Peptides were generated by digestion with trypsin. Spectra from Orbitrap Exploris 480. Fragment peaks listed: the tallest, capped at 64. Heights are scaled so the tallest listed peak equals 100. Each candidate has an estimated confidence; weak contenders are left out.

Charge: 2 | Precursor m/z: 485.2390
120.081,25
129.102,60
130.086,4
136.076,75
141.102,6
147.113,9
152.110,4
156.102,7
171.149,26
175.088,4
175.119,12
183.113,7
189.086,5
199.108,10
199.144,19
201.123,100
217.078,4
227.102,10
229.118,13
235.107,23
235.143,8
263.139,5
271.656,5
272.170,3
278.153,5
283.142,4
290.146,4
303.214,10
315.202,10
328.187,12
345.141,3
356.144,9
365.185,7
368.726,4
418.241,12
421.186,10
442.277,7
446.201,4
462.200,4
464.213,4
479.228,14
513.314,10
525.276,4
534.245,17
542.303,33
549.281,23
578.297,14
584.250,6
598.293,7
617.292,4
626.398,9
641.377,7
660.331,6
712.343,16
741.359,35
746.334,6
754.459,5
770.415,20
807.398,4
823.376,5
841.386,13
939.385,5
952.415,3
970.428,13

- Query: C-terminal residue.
  Lysine [K].

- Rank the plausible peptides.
  DIYVNSMK, 99%

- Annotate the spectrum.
  a2 = 201.123; immonium Y = 136.076; y1-H2O = 129.102; y6 = 741.359; y4 = 479.228; y5 = 578.297; b2 = 229.118; y1 = 147.113; y3 = 365.185; y2 = 278.153; y4-NH3 = 462.200; y1-NH3 = 130.086; int(YVNS) = 464.213

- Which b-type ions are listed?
  b2.